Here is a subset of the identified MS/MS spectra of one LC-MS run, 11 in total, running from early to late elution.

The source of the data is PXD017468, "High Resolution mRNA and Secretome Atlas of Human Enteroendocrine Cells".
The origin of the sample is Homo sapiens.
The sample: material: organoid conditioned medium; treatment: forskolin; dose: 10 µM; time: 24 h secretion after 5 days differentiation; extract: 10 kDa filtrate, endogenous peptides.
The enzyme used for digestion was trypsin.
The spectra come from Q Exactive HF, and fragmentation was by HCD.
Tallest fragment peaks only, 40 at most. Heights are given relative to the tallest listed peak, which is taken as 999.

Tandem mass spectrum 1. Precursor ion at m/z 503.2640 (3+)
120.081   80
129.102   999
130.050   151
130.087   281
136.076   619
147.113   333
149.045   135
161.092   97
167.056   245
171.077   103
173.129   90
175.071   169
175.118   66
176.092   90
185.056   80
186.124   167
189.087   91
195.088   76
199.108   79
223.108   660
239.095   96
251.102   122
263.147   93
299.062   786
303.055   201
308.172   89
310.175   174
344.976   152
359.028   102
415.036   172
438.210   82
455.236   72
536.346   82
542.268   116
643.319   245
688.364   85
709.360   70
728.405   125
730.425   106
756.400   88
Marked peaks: 147.11 -> y1+ +K; 310.18 -> y2+ +Y; 536.35 -> y4+ +LI; 730.43 -> y6+ +GH; 129.10 -> y1-H2O+; 130.09 -> y1-NH3+; 688.36 -> y13-NH3++; 185.06 -> b2-H2O+; 175.07 -> a2+; 308.17 -> internal GHL; 136.08 -> Y immonium
Sequence: DSGKSTTTGHLIYK, probability 90%
Modified residues: none
Monoisotopic mass: 1506.7678 Da
Bonds covered: 4 of 13

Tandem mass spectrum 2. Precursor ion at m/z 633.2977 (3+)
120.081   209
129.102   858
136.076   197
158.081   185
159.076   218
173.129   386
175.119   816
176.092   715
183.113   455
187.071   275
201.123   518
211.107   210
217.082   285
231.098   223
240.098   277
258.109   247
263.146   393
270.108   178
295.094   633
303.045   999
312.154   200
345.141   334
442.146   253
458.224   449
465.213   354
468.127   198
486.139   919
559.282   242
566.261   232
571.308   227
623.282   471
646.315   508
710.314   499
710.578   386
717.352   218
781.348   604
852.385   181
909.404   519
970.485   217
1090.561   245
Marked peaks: 465.21 -> y4+; 566.26 -> y5+ +T; 623.28 -> y6+ +G; 710.31 -> y7+ +S; 781.35 -> y8+ +A; 201.12 -> b2+ +LS; 458.22 -> b4+ +EQ; 571.31 -> b5+ +I; 129.10 -> y1-H2O+; 559.28 -> y6-CH4SO+; 646.32 -> y7-CH4SO+; 717.35 -> y8-CH4SO+; 183.11 -> b2-H2O+; 312.15 -> b3-H2O+; 970.49 -> b10-H2O+; 173.13 -> a2+; 345.14 -> internal SEQ
Sequence: LSEQISTAGTEASGTGNM(+15.99)K, probability 90%
Modified residues: oxidation on M18
Monoisotopic mass: 1896.8735 Da
Bonds covered: 8 of 18

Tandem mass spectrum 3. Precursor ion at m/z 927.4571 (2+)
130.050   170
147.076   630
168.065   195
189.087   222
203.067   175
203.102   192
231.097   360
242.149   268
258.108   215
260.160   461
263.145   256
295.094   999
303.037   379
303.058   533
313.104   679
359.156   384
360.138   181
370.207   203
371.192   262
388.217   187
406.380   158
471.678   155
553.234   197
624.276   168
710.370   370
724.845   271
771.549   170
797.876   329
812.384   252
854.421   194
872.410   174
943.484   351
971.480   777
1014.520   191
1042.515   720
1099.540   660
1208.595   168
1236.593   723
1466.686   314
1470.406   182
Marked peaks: 147.08 -> y1+ +Q; 260.16 -> y2+ +L; 388.22 -> y3+ +Q; 812.38 -> y7+; 231.10 -> b2+ +TE; 360.14 -> b3+ +E; 872.41 -> b7+; 971.48 -> b8+ +V; 1042.52 -> b9+ +A; 1099.54 -> b10+ +G; 1236.59 -> b11+ +H; 1466.69 -> b13+ +TE; 797.88 -> b14++ +Q; 854.42 -> b15++ +L; 130.05 -> y1-NH3+; 242.15 -> y2-H2O+; 370.21 -> y3-H2O+; 371.19 -> y3-NH3+; 724.85 -> b13-H2O++; 203.10 -> a2+; 943.48 -> a8+; 1014.52 -> a9+; 1208.60 -> a11+; 258.11 -> internal EQ; 359.16 -> internal TEQ
Sequence: TEELNREVAGHTEQLQ, probability 99%
Modified residues: none
Monoisotopic mass: 1852.8915 Da
Bonds covered: 10 of 15
Protein's organism: Homo sapiens

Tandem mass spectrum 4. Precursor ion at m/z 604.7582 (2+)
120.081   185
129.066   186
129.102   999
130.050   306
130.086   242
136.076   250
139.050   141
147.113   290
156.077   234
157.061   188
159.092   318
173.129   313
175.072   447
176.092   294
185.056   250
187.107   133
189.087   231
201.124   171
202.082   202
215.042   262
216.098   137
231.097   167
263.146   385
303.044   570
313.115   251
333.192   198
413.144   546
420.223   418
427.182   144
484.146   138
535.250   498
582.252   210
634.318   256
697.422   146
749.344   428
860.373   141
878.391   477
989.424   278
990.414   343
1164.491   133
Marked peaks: 147.11 -> y1+ +K; 333.19 -> y2+ +W; 420.22 -> y3+ +S; 535.25 -> y4+ +D; 634.32 -> y5+ +V; 749.34 -> y6+ +D; 878.39 -> y7+ +E; 129.10 -> y1-H2O+; 130.09 -> y1-NH3+; 860.37 -> y7-H2O+; 989.42 -> y8-NH3+; 185.06 -> b2-H2O+; 313.12 -> b3-H2O+; 175.07 -> a2+; 159.09 -> W immonium
Sequence: DSQEDVDSWK, probability 99%
Modified residues: none
Monoisotopic mass: 1207.4993 Da
Bonds covered: 7 of 9

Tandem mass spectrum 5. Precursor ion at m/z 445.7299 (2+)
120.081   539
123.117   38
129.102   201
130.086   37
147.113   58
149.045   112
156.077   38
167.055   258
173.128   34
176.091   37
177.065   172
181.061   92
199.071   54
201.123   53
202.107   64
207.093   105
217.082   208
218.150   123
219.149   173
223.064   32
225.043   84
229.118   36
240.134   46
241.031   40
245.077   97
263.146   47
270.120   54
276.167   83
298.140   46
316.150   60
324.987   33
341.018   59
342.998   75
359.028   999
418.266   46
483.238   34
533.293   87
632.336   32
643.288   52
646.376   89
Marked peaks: 147.11 -> y1+ +K; 218.15 -> y2+ +A; 418.27 -> y4+ +SI; 533.29 -> y5+ +D; 646.38 -> y6+ +L; 245.08 -> b2+ +DE; 129.10 -> y1-H2O+; 130.09 -> y1-NH3+; 201.12 -> y2-NH3+; 217.08 -> a2+
Sequence: DELDSIAK, probability 99%
Modified residues: none
Monoisotopic mass: 889.4393 Da
Bonds covered: 5 of 7
Protein's organism: Homo sapiens

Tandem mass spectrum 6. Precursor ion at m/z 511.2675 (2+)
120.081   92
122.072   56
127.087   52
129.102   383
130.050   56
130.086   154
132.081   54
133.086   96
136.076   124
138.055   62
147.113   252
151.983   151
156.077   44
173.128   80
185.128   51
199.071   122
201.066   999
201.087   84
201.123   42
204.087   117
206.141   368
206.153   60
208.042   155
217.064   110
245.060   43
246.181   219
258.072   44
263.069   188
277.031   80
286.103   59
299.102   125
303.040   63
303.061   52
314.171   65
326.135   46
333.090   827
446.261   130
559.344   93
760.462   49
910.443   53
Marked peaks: 147.11 -> y1+ +K; 246.18 -> y2+ +V; 446.26 -> y4+ +AE; 559.34 -> y5+ +I; 263.07 -> b2+ +M(+15.99)D; 129.10 -> y1-H2O+; 130.09 -> y1-NH3+; 199.07 -> b2-CH4SO+; 245.06 -> b2-H2O+; 286.10 -> b3-CH4SO+
Sequence: M(+15.99)DSIIAEVK, probability 99%
Modified residues: oxidation on M1
Monoisotopic mass: 1020.5161 Da
Bonds covered: 5 of 8
Protein's organism: Homo sapiens

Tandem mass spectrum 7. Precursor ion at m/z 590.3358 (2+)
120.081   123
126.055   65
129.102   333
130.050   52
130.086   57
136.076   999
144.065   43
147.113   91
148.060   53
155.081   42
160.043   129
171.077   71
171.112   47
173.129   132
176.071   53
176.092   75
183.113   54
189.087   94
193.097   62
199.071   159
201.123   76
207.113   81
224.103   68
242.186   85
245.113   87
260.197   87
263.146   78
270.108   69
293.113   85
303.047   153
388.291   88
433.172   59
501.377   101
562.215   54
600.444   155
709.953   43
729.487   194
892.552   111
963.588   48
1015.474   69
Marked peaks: 147.11 -> y1+ +K; 260.20 -> y2+ +L; 388.29 -> y3+ +K; 501.38 -> y4+ +I; 600.44 -> y5+ +V; 729.49 -> y6+ +E; 892.55 -> y7+ +Y; 963.59 -> y8+ +A; 129.10 -> y1-H2O+; 130.09 -> y1-NH3+; 242.19 -> y2-H2O+; 199.07 -> b2-H2O+; 270.11 -> b3-H2O+; 433.17 -> b4-H2O+; 562.22 -> b5-H2O+; 189.09 -> a2+; 293.11 -> internal YE; 136.08 -> Y immonium
Sequence: ESAYEVIKLK, probability 99%
Modified residues: none
Monoisotopic mass: 1178.6547 Da
Bonds covered: 8 of 9

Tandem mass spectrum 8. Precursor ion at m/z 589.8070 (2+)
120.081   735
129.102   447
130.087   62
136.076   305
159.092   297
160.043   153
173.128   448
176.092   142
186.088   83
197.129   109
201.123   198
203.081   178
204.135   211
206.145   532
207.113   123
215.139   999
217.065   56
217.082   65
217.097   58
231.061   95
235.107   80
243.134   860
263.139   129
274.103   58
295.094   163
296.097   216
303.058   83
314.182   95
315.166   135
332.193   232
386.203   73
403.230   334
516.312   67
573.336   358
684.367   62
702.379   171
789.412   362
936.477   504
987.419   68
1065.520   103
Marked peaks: 204.14 -> y2+ +GK; 332.19 -> y3+ +Q; 403.23 -> y4+ +A; 516.31 -> y5+ +L; 573.34 -> y6+ +G; 702.38 -> y7+ +E; 789.41 -> y8+ +S; 936.48 -> y9+ +F; 1065.52 -> y10+ +E; 243.13 -> b2+ +LE; 129.10 -> y1-H2O+; 130.09 -> y1-NH3+; 314.18 -> y3-H2O+; 315.17 -> y3-NH3+; 386.20 -> y4-NH3+; 684.37 -> y7-H2O+; 215.14 -> a2+; 186.09 -> internal QG; 207.11 -> internal FS-CO; 217.08 -> internal SE; 217.10 -> internal FS-H2O; 235.11 -> internal FS; 274.10 -> internal SEG; 120.08 -> F immonium
Sequence: LEFSEGLAQGK, probability 99%
Modified residues: none
Monoisotopic mass: 1177.5979 Da
Bonds covered: 9 of 10
Protein's organism: Homo sapiens

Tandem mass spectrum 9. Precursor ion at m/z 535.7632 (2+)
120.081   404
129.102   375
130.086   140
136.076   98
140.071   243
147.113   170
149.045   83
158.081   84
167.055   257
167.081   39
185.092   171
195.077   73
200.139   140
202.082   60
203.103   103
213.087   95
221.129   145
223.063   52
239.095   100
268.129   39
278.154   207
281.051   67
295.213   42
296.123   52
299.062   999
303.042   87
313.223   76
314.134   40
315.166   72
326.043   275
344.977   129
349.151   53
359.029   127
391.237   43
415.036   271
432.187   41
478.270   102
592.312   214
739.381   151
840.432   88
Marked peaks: 147.11 -> y1+ +K; 278.15 -> y2+ +M; 391.24 -> y3+ +I; 478.27 -> y4+ +S; 592.31 -> y5+ +N; 739.38 -> y6+ +F; 840.43 -> y7+ +T; 129.10 -> y1-H2O+; 130.09 -> y1-NH3+; 213.09 -> b2-H2O+; 314.13 -> b3-H2O+; 203.10 -> a2+; 315.17 -> internal NSI; 349.15 -> internal FNS; 120.08 -> F immonium
Sequence: ETTFNSIMK, probability 99%
Modified residues: none
Monoisotopic mass: 1069.5114 Da
Bonds covered: 7 of 8

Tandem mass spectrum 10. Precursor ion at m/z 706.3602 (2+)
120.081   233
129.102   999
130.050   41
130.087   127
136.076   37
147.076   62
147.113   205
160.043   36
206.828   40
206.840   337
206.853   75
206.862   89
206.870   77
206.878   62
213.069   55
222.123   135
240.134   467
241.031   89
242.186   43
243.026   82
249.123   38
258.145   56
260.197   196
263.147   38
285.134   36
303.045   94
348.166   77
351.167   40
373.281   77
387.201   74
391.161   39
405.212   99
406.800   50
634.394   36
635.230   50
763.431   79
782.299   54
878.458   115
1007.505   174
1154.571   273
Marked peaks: 147.11 -> y1+ +K; 260.20 -> y2+ +L; 373.28 -> y3+ +I; 634.39 -> y5+ +NF; 763.43 -> y6+ +E; 878.46 -> y7+ +D; 1007.51 -> y8+ +E; 1154.57 -> y9+ +F; 258.15 -> b2+ +EK; 405.21 -> b3+ +F; 129.10 -> y1-H2O+; 130.09 -> y1-NH3+; 242.19 -> y2-H2O+; 240.13 -> b2-H2O+; 387.20 -> b3-H2O+; 391.16 -> internal ENF; 120.08 -> F immonium
Sequence: EKFEDENFILK, probability 99%
Modified residues: none
Monoisotopic mass: 1410.7031 Da
Bonds covered: 8 of 10
Protein's organism: Homo sapiens

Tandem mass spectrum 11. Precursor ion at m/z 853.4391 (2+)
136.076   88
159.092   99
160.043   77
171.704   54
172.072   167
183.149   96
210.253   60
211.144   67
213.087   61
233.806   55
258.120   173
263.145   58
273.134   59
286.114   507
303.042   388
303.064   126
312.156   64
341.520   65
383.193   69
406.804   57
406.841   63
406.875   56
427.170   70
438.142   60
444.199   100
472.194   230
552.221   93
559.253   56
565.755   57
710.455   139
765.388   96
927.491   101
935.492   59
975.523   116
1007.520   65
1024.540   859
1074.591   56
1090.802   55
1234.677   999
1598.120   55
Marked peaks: 927.49 -> y9+; 1024.54 -> y10+ +P; 1234.68 -> y12+ +PI; 172.07 -> b2+ +NG; 286.11 -> b3+ +N; 472.19 -> b4+ +W; 1007.52 -> y10-NH3+; 552.22 -> b5-NH3+; 258.12 -> a3+; 444.20 -> a4+; 183.15 -> internal PI-CO; 211.14 -> internal PI; 213.09 -> internal PD; 312.16 -> internal PDV; 383.19 -> internal PDVA; 159.09 -> W immonium
Sequence: NGNWPIPGERIPDVAA, probability 90%
Modified residues: none
Monoisotopic mass: 1704.8584 Da
Bonds covered: 5 of 15
Protein's organism: Homo sapiens